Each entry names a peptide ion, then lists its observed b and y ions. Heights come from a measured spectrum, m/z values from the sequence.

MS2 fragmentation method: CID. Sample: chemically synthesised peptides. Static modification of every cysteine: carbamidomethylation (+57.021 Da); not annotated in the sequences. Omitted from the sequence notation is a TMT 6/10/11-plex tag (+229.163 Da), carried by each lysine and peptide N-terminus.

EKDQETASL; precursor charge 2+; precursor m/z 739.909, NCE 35
1) 219.134;10 "y2"
2) 359.213;80 "b1"
3) 480.282;70 "b4 2+"
4) 544.803;370 "b5 2+"
5) 595.327;440 "b6 2+"
6) 630.845;999 "b7 2+"
7) 648.320;90 "y6"
8) 674.361;599 "b8 2+"
9) 716.471;90 "b2"
10) 831.498;390 "b3"
11) 959.556;30 "b4"
12) 1088.599;50 "b5"
13) 1120.605;60 "y8"
14) 1189.646;20 "b6"
15) 1260.684;10 "b7"

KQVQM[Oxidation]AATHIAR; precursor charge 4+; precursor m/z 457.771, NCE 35
1) 175.119;375 "y1"
2) 246.156;250 "y2"
3) 248.653;375 "y4 2+"
4) 299.177;250 "y5 2+"
5) 358.247;625 "b2 2+"
6) 359.240;749 "y3"
7) 371.866;125 "y10 3+"
8) 407.781;625 "b3 2+"
9) 414.552;250 "y11 3+"
10) 443.732;999 "y8 2+"
11) 471.810;999 "b4 2+"
12) 490.615;375 "b9 3+"
13) 496.299;749 "y4"
14) 507.761;250 "y9 2+"
15) 528.310;375 "b10 3+"
16) 545.328;874 "b5 2+"
17) 551.989;250 "b11 3+"
18) 557.295;375 "y10 2+"
19) 580.847;625 "b6 2+"
20) 597.347;874 "y5"
21) 616.365;625 "b7 2+"
22) 666.889;375 "b8 2+"
23) 668.384;375 "y6"
24) 739.421;125 "y7"

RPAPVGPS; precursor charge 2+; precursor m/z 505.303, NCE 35
1) 203.103;280 "y2"
2) 260.124;340 "y3"
3) 326.211;220 "b4 2+"
4) 359.193;80 "y4"
5) 375.745;340 "b5 2+"
6) 386.271;450 "b1"
7) 404.256;649 "b6 2+"
8) 452.782;909 "b7 2+"
9) 456.245;579 "y5"
10) 483.324;999 "b2"
11) 527.282;80 "y6"
12) 554.361;300 "b3"
13) 624.335;260 "y7"
14) 651.414;60 "b4"
15) 750.482;559 "b5"
16) 807.504;430 "b6"

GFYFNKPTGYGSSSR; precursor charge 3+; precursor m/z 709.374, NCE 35
1) 262.151;20 "y2"
2) 287.192;70 "b1"
3) 349.183;10 "y3"
4) 407.688;20 "y8 2+"
5) 434.260;110 "b2"
6) 436.215;30 "y4"
7) 456.215;40 "y9 2+"
8) 493.237;100 "y5"
9) 597.323;130 "b3"
10) 608.350;999 "b6 2+"
11) 634.843;280 "y10 2+"
12) 656.300;100 "y6"
13) 691.865;190 "y11 2+"
14) 713.321;40 "y7"
15) 735.911;80 "b9 2+"
16) 744.392;130 "b4"
17) 765.399;210 "y12 2+"
18) 814.369;70 "y8"
19) 817.443;290 "b10 2+"
20) 845.953;230 "b11 2+"
21) 846.931;340 "y13 2+"
22) 858.435;140 "b5"
23) 889.469;240 "b12 2+"
24) 911.422;819 "y9"
25) 920.465;200 "y14 2+"
26) 932.985;140 "b13 2+"
27) 976.501;579 "b14 2+"
28) 1215.693;50 "b6"
29) 1268.680;20 "y10"
30) 1382.723;10 "y11"

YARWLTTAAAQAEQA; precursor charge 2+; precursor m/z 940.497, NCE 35
1) 393.234;20 "b1"
2) 464.271;20 "b2"
3) 546.252;20 "y5"
4) 561.319;30 "b7 2+"
5) 596.837;50 "b8 2+"
6) 617.289;20 "y6"
7) 620.372;30 "b3"
8) 632.356;110 "b9 2+"
9) 667.875;150 "b10 2+"
10) 688.326;20 "y7"
11) 708.865;10 "y13 2+"
12) 731.904;490 "b11 2+"
13) 744.384;20 "y14 2+"
14) 759.363;50 "y8"
15) 767.422;340 "b12 2+"
16) 806.451;40 "b4"
17) 831.944;859 "b13 2+"
18) 860.411;140 "y9"
19) 895.973;999 "b14 2+"
20) 919.535;190 "b5"
21) 1020.583;50 "b6"
22) 1121.630;50 "b7"
23) 1192.668;90 "b8"
24) 1263.705;130 "b9"
25) 1334.742;130 "b10"
26) 1416.723;10 "y13"
27) 1462.800;80 "b11"
28) 1487.760;20 "y14"
29) 1533.838;50 "b12"
30) 1662.880;50 "b13"

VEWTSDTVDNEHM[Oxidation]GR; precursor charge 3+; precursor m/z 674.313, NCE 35
1) 232.140;100 "y2"
2) 258.621;150 "y4 2+"
3) 323.142;150 "y5 2+"
4) 329.239;100 "b1"
5) 379.176;250 "y3"
6) 380.164;400 "y6 2+"
7) 437.677;350 "y7 2+"
8) 458.281;250 "b2"
9) 487.211;150 "y8 2+"
10) 516.235;899 "y4"
11) 537.735;450 "y9 2+"
12) 595.249;150 "y10 2+"
13) 638.765;150 "y11 2+"
14) 644.361;350 "b3"
15) 645.277;350 "y5"
16) 745.408;500 "b4"
17) 759.320;300 "y6"
18) 782.328;50 "y13 2+"
19) 821.881;250 "b12 2+"
20) 832.440;300 "b5"
21) 846.850;100 "y14 2+"
22) 874.347;999 "y7"
23) 895.399;350 "b13 2+"
24) 923.909;100 "b14 2+"
25) 947.467;699 "b6"
26) 973.416;200 "y8"
27) 1048.515;400 "b7"
28) 1074.463;50 "y9"
29) 1147.583;150 "b8"
30) 1262.610;300 "b9"
31) 1376.653;50 "b10"
32) 1377.570;50 "y12"
33) 1505.696;100 "b11"

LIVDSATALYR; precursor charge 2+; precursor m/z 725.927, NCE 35
1) 338.182;20 "y2"
2) 343.254;320 "b1"
3) 451.266;20 "y3"
4) 456.338;470 "b2"
5) 522.303;30 "y4"
6) 555.407;170 "b3"
7) 623.351;40 "y5"
8) 670.434;869 "b4"
9) 694.388;60 "y6"
10) 757.466;60 "b5"
11) 781.420;999 "y7"
12) 828.503;70 "b6"
13) 896.447;240 "y8"
14) 929.551;80 "b7"
15) 995.516;440 "y9"
16) 1000.588;150 "b8"
17) 1108.600;490 "y10"
18) 1113.672;180 "b9"
19) 1276.735;60 "b10"